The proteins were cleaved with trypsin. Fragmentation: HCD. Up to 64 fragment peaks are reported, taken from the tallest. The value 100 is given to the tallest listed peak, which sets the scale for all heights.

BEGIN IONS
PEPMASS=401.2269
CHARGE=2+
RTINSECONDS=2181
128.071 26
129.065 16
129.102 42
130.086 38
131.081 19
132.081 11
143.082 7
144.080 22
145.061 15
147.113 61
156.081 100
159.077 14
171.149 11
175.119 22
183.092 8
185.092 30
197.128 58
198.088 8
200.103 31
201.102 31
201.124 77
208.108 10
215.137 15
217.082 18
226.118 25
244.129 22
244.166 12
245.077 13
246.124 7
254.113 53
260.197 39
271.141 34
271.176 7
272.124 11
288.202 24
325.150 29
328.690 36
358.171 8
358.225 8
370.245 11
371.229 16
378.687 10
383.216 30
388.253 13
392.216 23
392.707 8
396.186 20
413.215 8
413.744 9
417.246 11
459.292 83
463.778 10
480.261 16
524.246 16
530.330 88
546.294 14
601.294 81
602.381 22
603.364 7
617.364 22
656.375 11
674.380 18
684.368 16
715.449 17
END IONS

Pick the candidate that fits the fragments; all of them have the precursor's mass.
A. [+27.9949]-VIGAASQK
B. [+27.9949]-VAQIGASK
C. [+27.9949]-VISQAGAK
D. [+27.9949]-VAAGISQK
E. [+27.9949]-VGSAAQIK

[+27.9949]-VGSAAQIK, listed as E. Matches (b and y ions) = 3 for A, 3 for B, 3 for C, 3 for D and 10 for E.

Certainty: 90%
Annotated peaks:
mz,ion
128.071,b1
129.102,y1-18
130.086,y1-17
131.081,int SA-28
143.082,int AA
145.061,int GS
147.113,y1
159.077,int SA
185.092,b2
200.103,int AQ
244.129,a3
254.113,b3-18
260.197,y2
271.141,int AAQ
272.124,b3
325.150,b4-18
328.690,y7-18^2
358.171,int SAAQ
370.245,y3-18
371.229,y3-17
388.253,y3
396.186,b5-18
459.292,y4
524.246,b6-18
530.330,y5
617.364,y6
656.375,y7-18
674.380,y7